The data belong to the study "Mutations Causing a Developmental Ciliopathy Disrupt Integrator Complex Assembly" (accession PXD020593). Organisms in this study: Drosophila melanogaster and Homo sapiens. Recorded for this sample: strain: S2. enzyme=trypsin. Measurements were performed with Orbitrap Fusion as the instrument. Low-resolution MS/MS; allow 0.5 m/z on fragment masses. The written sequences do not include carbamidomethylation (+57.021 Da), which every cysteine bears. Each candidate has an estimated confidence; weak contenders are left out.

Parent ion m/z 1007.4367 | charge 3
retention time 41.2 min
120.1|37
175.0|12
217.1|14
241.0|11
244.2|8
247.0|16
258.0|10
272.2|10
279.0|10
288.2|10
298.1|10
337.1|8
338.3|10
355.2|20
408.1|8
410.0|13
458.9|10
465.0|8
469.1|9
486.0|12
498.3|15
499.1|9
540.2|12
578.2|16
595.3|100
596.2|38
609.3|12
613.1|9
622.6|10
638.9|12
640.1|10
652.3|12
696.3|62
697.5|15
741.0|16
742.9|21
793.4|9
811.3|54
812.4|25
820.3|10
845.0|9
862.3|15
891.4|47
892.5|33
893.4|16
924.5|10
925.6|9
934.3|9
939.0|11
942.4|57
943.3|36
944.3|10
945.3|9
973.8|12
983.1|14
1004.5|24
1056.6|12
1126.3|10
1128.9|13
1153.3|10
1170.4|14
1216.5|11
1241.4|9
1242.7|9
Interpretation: EQDMQETTYDMEFMADLMDTPPLIR
Match probability: 99%
Formula: C128H198N30O46S4
Error: -2.5 ppm
Explained intensity: 49%
Cleavages seen: 12 of 24
Observed mass: 3019.288 Da
Residues the ladder does not order: E1-Q2, D3-T7, T8-Y9, D10-M14, D16-L17, P22-L23
Annotated peaks:
m/z 120.1: imm(F)
m/z 175.0: y1
m/z 258.0: b2
m/z 288.2: y2
m/z 298.1: y5^2
m/z 486.0: b4-H2O
m/z 498.3: y4
m/z 578.2: y5-NH3
m/z 595.3: y5
m/z 596.2: y5+i
m/z 696.3: y6
m/z 793.4: y7-H2O
m/z 811.3: y7
m/z 812.4: y7+i
m/z 862.3: b7
m/z 942.4: y8
m/z 943.3: y8+i
m/z 1126.3: b9
m/z 1170.4: y10
m/z 1241.4: y11